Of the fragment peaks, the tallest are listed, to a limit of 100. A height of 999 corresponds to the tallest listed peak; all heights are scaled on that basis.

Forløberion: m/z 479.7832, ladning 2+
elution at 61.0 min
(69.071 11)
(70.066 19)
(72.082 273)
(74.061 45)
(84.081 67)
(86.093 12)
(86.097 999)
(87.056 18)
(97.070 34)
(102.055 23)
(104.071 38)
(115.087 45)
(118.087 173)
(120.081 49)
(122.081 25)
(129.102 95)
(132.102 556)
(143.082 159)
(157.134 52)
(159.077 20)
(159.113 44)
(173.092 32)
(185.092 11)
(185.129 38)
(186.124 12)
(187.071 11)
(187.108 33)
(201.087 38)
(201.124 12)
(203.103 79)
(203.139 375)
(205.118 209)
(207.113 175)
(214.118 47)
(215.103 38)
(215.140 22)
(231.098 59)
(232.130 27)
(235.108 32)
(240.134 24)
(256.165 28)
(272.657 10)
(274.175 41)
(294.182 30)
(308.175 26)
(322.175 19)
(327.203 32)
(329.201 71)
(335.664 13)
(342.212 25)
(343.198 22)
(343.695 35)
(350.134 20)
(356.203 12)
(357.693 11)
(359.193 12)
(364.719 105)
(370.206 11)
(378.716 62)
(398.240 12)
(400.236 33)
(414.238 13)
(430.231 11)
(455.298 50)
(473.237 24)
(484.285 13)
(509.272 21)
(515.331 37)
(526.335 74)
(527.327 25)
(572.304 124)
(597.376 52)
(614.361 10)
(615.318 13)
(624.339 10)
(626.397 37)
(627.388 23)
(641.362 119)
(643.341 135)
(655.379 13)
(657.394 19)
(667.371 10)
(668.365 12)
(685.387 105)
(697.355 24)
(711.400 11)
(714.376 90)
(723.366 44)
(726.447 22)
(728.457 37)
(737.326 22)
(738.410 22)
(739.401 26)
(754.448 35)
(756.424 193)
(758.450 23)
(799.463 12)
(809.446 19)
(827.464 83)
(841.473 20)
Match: TEKNVIAAL, very strong
Mods: none; Chemical formula: C42H75N11O14; Monoisotopic mass: 957.5495 Da; Error: +2.4 ppm; Explained intensity: 60%; Protein: ER membrane protein complex subunit 1 (EMC1, Q8N766); Residues: 58-66; Neutral mass: 957.552 Da
Fragment ions:
ion	m/z
V immonium	72.082
a(1)	74.061
K-NH3 immonium	84.081
L/I immonium	86.097
N immonium	87.056
E immonium	102.055
AA-CO internal	115.087
y(1)	132.102
AA internal	143.082
y(2)-H2O	185.129
NV-CO internal	186.124
a(2)	203.103
y(2)	203.139
NV internal	214.118
b(2)	231.098
y(3)-H2O	256.165
y(3)	274.175
NVI internal	327.203
KNV internal	342.212
b(6)²⁺	343.198
b(3)	359.193
b(7)-NH3²⁺	370.206
b(7)²⁺	378.716
NVIA internal	398.240
b(8)²⁺	414.238
KNVI internal	455.298
b(4)	473.237
b(5)	572.304
a(6)	657.394
b(6)-H2O	667.371
b(6)-NH3	668.365
b(6)	685.387
b(7)-H2O	738.410
b(7)-NH3	739.401
b(7)	756.424
a(8)	799.463
b(8)-H2O	809.446
b(8)	827.464

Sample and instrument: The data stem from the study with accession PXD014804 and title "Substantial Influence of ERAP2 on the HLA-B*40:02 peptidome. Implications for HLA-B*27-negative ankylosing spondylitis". The sample is from Homo sapiens. Recorded for this sample: strain: HMy2.C1R transfected with HLA-B*40:02; material: B lymphoblastoid cells; extract: HLA class I-bound peptides (W6/32 immunoaffinity, acid elution). Digestion: none; peptides measured without protease treatment. Acquired on Q Exactive with HCD.